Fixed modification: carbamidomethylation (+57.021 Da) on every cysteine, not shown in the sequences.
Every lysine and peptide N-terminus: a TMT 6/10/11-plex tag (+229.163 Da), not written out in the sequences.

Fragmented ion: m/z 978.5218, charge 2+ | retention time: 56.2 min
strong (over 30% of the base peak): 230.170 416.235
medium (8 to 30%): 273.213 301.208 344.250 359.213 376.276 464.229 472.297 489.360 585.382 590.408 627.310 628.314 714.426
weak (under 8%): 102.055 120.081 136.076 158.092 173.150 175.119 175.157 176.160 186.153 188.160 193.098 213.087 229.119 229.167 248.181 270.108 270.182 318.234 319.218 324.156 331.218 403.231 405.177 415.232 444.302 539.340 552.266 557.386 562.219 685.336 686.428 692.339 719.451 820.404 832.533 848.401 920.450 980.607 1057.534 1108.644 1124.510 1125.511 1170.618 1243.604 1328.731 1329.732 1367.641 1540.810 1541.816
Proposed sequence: ADPDGYEFLETLK
Est. probability: 99%
Close rivals: none
Calculated monoisotopic mass: 1955.0294 Da; Intensity explained: 65%; From protein: Calsequestrin-1 (Casq1, O09165); Protein's organism: Mus musculus; Precursor neutral mass: 1955.029 Da; Peptide ends: one end was not made by the enzyme
Annotated peaks: 376.276 (y1); 489.360 (y2); 590.408 (y3); 719.451 (y4); 832.533 (y5); 1108.644 (y7); 1328.731 (y9); 1540.810 (y11); 301.208 (b1); 416.235 (b2); 628.314 (b4); 685.336 (b5); 848.401 (b6); 1124.510 (b8); 273.213 (a1); 820.404 (a6); 213.087 (DP internal); 270.108 (PDG internal); 562.219 (PDGYE internal); 102.055 (imm(E)); 120.081 (imm(F)); 136.076 (imm(Y)); 230.170 (tag ion); 1125.511 (b8 isotope); 1329.732 (y9 isotope); 1541.816 (y11 isotope)

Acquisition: Sample from Mus musculus. Sample details: strain: C57BL/6 background; material: tibialis anterior muscle; health: mixed: healthy and Duchenne muscular dystrophy models; time: 80 weeks of age; multiplexed genotypes: wild type, mdx, mdx52 (3 mice each); fraction: IEF fraction 09. The digesting enzyme was trypsin. Spectra were recorded on Q Exactive using HCD fragmentation.